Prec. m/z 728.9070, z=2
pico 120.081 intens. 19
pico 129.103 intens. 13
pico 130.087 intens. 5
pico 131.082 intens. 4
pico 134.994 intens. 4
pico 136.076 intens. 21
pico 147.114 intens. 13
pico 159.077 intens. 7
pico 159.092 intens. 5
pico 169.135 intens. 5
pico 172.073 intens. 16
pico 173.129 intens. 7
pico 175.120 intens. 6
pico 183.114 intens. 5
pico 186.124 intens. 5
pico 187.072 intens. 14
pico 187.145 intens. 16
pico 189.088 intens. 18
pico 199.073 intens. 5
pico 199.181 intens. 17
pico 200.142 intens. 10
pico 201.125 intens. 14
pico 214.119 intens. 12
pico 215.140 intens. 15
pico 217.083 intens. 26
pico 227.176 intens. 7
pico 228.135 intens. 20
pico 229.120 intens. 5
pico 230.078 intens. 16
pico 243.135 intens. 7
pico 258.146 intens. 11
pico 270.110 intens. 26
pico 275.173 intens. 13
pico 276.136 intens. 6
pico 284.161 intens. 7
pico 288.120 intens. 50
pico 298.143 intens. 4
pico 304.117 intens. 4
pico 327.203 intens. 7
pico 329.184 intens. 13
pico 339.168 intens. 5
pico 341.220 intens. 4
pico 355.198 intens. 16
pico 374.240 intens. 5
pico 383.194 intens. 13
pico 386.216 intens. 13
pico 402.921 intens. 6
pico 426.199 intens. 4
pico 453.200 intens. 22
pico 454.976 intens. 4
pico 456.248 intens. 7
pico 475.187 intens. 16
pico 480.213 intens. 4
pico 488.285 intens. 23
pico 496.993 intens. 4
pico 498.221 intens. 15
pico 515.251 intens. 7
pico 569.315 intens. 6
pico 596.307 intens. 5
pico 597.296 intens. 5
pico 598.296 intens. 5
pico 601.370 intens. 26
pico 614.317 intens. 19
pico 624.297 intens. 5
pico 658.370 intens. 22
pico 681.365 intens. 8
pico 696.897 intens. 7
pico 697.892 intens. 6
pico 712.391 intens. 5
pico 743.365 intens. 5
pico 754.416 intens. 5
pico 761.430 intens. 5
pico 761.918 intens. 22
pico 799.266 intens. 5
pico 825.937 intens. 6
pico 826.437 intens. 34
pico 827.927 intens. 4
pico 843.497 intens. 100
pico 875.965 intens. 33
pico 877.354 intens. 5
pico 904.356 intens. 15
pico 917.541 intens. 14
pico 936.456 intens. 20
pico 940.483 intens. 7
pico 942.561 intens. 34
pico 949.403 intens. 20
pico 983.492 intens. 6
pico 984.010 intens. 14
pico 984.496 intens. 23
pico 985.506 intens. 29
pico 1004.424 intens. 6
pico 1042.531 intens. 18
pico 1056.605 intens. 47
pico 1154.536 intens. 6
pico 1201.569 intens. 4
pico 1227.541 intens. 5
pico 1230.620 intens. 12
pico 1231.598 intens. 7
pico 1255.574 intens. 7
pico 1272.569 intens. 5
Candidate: ADTLNVIELNVQK
ID confidence: confident, 99%
Modifications: none
Elemental formula: C63H109N17O22
Mass error: +4.2 ppm
Explained intensity: 37%
Backbone bonds with an ion: 10 of 12
Protein: Syntaxin-11 (STX11, O75558)
Position in protein: 239-251
Protein's organism: Homo sapiens
Observed mass: 1455.799 Da
Stretches of unproven order: A1-D2, I7-E8
Fragment annotation: y7 (843.497), b3 (288.120), y9 (1056.605), y8 (942.561), y5 (601.370), b3-H2O (270.110), y4 (488.285), b6 (614.317), b5-NH3 (498.221), b2 (187.072), y1-H2O (129.103), b4-H2O (383.194), TLN internal (329.184), y1 (147.114), y2 (275.173), y2-NH3 (258.146), LNV internal (327.203), a2 (159.077), b5 (515.251), NVIE internal (456.248), y1-NH3 (130.087), b6-NH3 (597.296), y3 (374.240), b6-H2O (596.307)

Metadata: Species sampled: Homo sapiens. Fragmentation was done with HCD.